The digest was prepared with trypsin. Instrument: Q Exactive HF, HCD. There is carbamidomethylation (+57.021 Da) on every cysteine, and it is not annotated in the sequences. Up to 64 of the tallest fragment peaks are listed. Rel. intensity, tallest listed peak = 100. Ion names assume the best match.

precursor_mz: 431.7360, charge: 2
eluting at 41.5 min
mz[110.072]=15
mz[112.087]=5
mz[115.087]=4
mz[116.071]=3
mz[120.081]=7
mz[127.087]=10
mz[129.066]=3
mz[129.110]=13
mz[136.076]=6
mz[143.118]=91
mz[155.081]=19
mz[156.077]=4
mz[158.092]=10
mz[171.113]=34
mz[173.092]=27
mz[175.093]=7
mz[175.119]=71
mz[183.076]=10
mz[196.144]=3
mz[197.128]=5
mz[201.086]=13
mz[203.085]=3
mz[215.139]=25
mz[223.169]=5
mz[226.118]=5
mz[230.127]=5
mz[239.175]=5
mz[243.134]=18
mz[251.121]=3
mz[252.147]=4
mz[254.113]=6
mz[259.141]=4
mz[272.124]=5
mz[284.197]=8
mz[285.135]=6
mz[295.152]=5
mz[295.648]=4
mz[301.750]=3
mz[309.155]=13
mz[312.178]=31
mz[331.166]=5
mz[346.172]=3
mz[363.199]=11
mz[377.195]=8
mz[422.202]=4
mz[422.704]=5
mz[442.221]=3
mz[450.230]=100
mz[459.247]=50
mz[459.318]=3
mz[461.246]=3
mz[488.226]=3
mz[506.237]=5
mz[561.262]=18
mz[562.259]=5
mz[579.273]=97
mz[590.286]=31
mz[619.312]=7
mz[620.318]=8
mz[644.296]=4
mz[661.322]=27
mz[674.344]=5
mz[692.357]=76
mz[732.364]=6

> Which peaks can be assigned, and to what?
175.119  y1 +R
363.199  y3 +ST
450.230  y4 +S
579.273  y5 +E
692.357  y6 +L
171.113  b2 +GL
284.197  b3 +L
158.092  y1-NH3
259.141  y2-NH3
346.172  y3-NH3
561.262  y5-H2O
674.344  y6-H2O
143.118  a2
215.139  internal-LE-CO
243.134  internal-LE
112.087  Imm-R-NH3

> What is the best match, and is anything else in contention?
GLLESSTR (99%)

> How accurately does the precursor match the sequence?
Calculated m/z 431.7351 implies an error of +2.1 ppm.

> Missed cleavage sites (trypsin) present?
Count: 0.